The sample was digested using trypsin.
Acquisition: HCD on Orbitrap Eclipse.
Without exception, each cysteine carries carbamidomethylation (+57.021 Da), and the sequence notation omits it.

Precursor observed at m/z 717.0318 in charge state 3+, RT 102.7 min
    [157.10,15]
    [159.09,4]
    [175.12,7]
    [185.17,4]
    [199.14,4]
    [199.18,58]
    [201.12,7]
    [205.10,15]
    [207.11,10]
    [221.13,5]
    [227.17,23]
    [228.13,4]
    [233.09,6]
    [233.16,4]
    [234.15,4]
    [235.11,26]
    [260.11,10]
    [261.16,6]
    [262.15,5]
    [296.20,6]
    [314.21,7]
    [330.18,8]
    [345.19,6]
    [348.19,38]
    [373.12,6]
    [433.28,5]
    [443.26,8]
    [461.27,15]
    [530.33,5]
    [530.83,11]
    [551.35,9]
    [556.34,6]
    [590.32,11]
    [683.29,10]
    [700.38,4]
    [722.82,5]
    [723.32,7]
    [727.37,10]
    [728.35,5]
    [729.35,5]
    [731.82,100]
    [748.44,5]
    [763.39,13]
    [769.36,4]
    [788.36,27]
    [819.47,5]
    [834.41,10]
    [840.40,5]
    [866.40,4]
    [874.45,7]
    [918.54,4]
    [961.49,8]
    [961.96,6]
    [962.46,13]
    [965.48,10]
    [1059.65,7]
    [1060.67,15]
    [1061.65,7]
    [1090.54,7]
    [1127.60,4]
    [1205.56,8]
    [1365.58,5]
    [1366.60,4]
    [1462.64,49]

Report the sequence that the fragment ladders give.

Precursor record: m/z 717.0318 | charge 3+ | neutral mass 2148.074 Da.

y ions in order from the C-terminus, measured from water plus a proton (19.018):
y1 175.12: +156.10 = R
y2 262.15: +87.03 = S
y ion 590.32: +328.17 = residues left unassigned
y ion 727.37: +137.05 = H
y ion 874.45: +147.08 = F
y ion 961.49: +87.04 = S
y ion 1090.54: +129.05 = E
y ion 1205.56: +115.02 = D
y ion 1365.58: +160.02 = C(+57.02)
y ion 1462.64: +97.06 = P
MH+ minus the last y ion: 686.44 = residues left unassigned

b series, N-terminal end first, starting from the mass of a proton (1.007):
b2 227.17: +226.16 = a gap consistent with L/I + L/I
b3 314.21: +87.04 = S
b4 461.27: +147.06 = F

Across the two ladders, b 461.27 to the complement of y 1462.64: 226.18 = a gap consistent with L/I + L/I

So far the sequence reads [gap 226.16]SF[gap 226.18]PCDESFH[gap 328.17]SR, with masses in place of the unread parts.

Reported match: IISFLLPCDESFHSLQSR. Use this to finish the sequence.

226.16: II, 226.168 by calculation
226.18: LL, 226.168 by calculation
328.17: SLQ, 328.175 by calculation
Its calculated mass is 2148.067 Da, and the precursor gives 2148.074.

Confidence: 90%
Fragment annotation: y12++ = 731.82, a2 = 199.18, y12 = 1462.64, internal ISF = 348.19, y13++ = 788.36, internal SF = 235.11, b2 = 227.17, b4 = 461.27, y16++ 13C = 962.46, y5 = 590.32, y11++ = 683.29, internal SF-CO = 207.11, y6 = 727.37, b4-H2O = 443.26, y10 = 1205.56, y8 = 961.49, internal ISF-H2O = 330.18, b3 = 314.21, y1 = 175.12, y7 = 874.45, y9 = 1090.54, y12-H2O++ 13C = 723.32, internal IS = 201.12, b5-H2O = 556.34, internal PCD = 373.12, internal FL = 261.16, y16++ = 961.96, b3-H2O = 296.20, y11 = 1365.58, y12-H2O++ = 722.82, a4 = 433.28, y2 = 262.15, internal FL-CO = 233.16